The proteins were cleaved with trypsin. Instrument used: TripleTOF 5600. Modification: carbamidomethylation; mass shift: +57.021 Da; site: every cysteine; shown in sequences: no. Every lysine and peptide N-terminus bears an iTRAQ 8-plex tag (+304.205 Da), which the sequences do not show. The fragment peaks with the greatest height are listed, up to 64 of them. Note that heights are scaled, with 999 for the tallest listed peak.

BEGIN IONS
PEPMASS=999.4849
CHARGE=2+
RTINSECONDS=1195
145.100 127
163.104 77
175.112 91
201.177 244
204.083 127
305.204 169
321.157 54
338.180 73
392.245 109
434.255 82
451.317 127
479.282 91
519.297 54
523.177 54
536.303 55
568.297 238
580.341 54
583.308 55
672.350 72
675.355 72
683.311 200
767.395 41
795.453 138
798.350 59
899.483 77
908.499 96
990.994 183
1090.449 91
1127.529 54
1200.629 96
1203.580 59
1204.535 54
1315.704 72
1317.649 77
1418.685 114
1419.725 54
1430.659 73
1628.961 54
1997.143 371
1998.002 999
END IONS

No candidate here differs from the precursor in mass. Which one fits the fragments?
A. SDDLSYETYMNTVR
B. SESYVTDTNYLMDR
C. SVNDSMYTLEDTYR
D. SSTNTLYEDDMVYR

Choose D, SSTNTLYEDDMVYR. Match counts for b and y ions: 1 for A, 1 for B, 3 for C and 9 for D.

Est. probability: 99%
Peaks accounted for: {"y2": 338.18, "y4": 568.30, "y5": 683.31, "y6": 798.35, "y8": 1090.45, "b1": 392.25, "b2": 479.28, "b6": 908.50, "b10": 1430.66, "y2-NH3": 321.16}